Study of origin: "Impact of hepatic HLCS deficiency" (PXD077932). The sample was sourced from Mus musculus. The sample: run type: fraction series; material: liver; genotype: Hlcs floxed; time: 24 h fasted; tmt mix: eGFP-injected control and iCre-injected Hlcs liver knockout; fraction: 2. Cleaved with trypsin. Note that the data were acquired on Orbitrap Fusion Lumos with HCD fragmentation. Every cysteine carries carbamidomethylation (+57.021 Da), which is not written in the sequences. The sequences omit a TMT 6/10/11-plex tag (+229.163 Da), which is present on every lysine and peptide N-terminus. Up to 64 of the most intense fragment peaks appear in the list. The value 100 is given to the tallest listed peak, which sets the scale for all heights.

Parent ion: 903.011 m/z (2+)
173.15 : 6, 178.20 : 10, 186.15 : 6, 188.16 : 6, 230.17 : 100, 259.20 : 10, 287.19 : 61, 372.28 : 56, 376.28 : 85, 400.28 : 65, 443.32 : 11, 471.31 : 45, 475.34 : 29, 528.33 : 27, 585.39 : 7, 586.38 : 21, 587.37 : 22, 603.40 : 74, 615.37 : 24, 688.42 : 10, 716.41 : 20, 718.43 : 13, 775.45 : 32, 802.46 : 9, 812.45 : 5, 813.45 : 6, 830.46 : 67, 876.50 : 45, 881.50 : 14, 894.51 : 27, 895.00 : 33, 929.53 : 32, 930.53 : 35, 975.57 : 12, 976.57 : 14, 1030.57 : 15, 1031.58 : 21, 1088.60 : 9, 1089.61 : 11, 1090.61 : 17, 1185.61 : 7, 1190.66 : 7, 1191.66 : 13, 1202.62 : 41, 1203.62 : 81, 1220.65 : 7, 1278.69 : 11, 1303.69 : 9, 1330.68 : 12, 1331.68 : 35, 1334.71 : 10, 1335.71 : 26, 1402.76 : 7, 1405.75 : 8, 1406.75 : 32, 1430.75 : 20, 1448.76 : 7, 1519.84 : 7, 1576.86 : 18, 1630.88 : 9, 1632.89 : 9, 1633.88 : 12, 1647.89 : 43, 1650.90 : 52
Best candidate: GIAGSTNVTGDQVK - almost certain, 99%
Molecular formula: C71[13C]8H135N19[15N]2O26; Calculated monoisotopic mass: 1804.0096 Da; Share of listed intensity explained: 65%; Organism: Mus musculus; Peptide ends: one end was not made by the enzyme; Order not fixed by the main ion series: none
Fragment matches:
230.17,whole tag
376.28,y1
603.40,y3
830.46,b7
400.28,b2
287.19,b1
372.28,a2
876.50,y6
471.31,b3
1202.62,b11
930.53,b8 isotope
929.53,b8
775.45,y5
475.34,y2
528.33,b4
615.37,b5
587.37,a5
586.38,y3-NH3
716.41,b6
1030.57,b9
976.57,y7 isotope
718.43,y4
975.57,y7
1330.68,b12
1089.61,y8
443.32,a3
1334.71,y11
688.42,a6
259.20,a1
802.46,a7
1405.75,y12
1190.66,y9
585.39,y3-H2O
813.45,b7-H2O isotope
812.45,b7-H2O